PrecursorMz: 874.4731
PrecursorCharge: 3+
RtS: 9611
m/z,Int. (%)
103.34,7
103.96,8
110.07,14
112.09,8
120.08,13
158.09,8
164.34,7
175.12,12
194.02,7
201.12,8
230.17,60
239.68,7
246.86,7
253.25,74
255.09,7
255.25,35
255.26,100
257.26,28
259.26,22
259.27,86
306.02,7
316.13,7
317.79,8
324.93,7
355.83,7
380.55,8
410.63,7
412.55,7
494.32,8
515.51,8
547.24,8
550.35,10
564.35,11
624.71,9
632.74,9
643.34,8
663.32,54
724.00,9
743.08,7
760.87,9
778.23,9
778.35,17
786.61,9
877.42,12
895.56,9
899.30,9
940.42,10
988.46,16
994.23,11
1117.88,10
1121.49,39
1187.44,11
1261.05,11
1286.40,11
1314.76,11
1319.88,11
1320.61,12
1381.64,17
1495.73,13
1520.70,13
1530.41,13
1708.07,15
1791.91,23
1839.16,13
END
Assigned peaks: 175.12 y(1) +R; 663.32 y(6); 778.35 y(7) +D; 877.42 y(8) +V; 1121.49 y(10) +DE; 1381.64 y(12) +FI; 1791.91 y(16); 564.35 b(6)(2+); 158.09 y(1)-NH3; 988.46 y(9)-H2O; 112.09 R-NH3 immonium; 120.08 F immonium; 230.17 cleaved tag
Sequences that fit:
1) [+229.1629]-ENK[+229.1629]PSIIFIDEVDALC[+57.0215]GSR 0.90
Elemental formula: C109[13C]8H191N27[15N]2O36S; Calculated mass: 2620.3936 Da; Intensity explained: 27%; Backbone bonds with an ion: 8 of 18; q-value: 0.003

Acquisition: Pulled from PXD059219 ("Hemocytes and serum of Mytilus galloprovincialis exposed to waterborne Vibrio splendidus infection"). The sample is from Mytilus galloprovincialis. Conditions of this sample: run type: fraction series; material: hemocytes; tmt mix: 5 control and 5 Vibrio splendidus infected pools; fraction: high pH fraction 5. The proteins were cleaved with trypsin. Spectra were acquired on LTQ Orbitrap Elite.